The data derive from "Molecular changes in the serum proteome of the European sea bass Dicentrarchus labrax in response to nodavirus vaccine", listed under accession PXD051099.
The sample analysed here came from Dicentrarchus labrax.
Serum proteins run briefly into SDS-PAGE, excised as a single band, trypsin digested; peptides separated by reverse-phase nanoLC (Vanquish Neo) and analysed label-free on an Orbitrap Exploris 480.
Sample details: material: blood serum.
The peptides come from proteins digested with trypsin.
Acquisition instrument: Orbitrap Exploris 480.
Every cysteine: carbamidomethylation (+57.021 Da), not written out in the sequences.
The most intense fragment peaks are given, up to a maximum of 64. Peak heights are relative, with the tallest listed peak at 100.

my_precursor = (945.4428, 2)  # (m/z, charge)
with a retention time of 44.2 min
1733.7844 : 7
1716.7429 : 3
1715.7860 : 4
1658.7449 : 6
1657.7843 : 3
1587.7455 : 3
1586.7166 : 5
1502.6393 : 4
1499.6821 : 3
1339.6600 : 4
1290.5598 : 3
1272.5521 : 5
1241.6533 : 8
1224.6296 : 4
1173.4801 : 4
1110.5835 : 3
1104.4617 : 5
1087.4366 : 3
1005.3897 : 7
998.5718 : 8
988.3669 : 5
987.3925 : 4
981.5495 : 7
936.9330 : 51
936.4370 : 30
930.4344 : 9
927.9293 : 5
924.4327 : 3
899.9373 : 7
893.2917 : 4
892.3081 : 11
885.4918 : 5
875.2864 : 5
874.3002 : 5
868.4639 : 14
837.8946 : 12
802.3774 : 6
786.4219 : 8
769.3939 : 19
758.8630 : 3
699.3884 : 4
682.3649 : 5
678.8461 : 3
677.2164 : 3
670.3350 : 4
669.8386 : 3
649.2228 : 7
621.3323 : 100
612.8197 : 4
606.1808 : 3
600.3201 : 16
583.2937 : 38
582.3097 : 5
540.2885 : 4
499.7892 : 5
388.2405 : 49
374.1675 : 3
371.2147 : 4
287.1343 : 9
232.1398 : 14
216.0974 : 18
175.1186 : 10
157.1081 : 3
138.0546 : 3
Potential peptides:
  SQASCDNEIVSVPDRGR (99%)
Modifications: only the fixed ones; Elemental formula: C74H124N26O30S; Calculated monoisotopic mass: 1888.8697 Da; Precursor error: +0.7 ppm; Intensity explained: 90%; Measured neutral mass: 1888.871 Da; Residues whose order the peaks leave open: S1-Q2, N7-E8, P13-D14
What each peak is: y11++ at 621.3323, prec-NH3++ at 936.9330, y3 at 388.2405, y5-NH3 at 583.2937, prec-H2O++ at 936.4370, y7-NH3 at 769.3939, b2 at 216.0974, y5 at 600.3201, y2 at 232.1398, y8-NH3 at 868.4639, y15++ at 837.8946, b8 at 892.3081, y1 at 175.1186, b3 at 287.1343, y7 at 786.4219, y11 at 1241.6533, y9 at 998.5718, y9-NH3 at 981.5495, b9 at 1005.3897, b6 at 649.2228, b15 at 1658.7449, y14++ at 802.3774, b10 at 1104.4617, y8 at 885.4918, b8-NH3 at 875.2864, b12-H2O at 1272.5521, y9++ at 499.7892, y6-NH3 at 682.3649, b8-H2O at 874.3002, y5-H2O at 582.3097, b9-NH3 at 988.3669, y14-NH3 at 1586.7166, b11-H2O at 1173.4801, y11-NH3 at 1224.6296, y11-NH3++ at 612.8197, y12-NH3 at 1339.6600, b14 at 1502.6393, y3-NH3 at 371.2147, y6 at 699.3884, y12-NH3++ at 670.3350, y12++ at 678.8461, b10-NH3 at 1087.4366, b12 at 1290.5598, y13-NH3 at 1499.6821, y10-NH3 at 1110.5835, b4 at 374.1675, y1-H2O at 157.1081, y12-H2O++ at 669.8386, y13++ at 758.8630